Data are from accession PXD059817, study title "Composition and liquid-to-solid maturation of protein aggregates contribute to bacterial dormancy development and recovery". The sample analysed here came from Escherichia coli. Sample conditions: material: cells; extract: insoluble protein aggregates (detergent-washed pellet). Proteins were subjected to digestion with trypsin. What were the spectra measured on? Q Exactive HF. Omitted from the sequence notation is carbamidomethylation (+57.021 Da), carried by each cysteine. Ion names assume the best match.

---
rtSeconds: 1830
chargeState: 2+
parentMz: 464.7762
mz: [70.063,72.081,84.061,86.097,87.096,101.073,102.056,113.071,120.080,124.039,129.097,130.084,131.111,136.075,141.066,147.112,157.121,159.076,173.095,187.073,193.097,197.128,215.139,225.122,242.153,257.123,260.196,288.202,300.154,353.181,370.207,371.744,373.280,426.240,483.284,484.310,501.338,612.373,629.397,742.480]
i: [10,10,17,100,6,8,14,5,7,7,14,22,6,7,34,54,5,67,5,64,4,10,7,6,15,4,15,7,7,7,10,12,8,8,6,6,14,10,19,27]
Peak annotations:
mz,ion
86.097,immonium L/I
102.056,immonium E
130.084,y1-NH3
147.112,y1
159.076,a2
187.073,b2
257.123,int QQ
260.196,y2
300.154,b3
370.207,int LQQ
371.744,y6++
373.280,y3
484.310,y4-NH3
501.338,y4
612.373,y5-NH3
629.397,y5
742.480,y6
Matches:
  GELQQLIK (confidence 0.99)
Modified residues: none; Chemical formula: C41H73N11O13; Share of listed intensity explained: 68%; Backbone bonds with an ion: 6 of 7; Protein: Glutaredoxin 4 (grxD, P0AC71)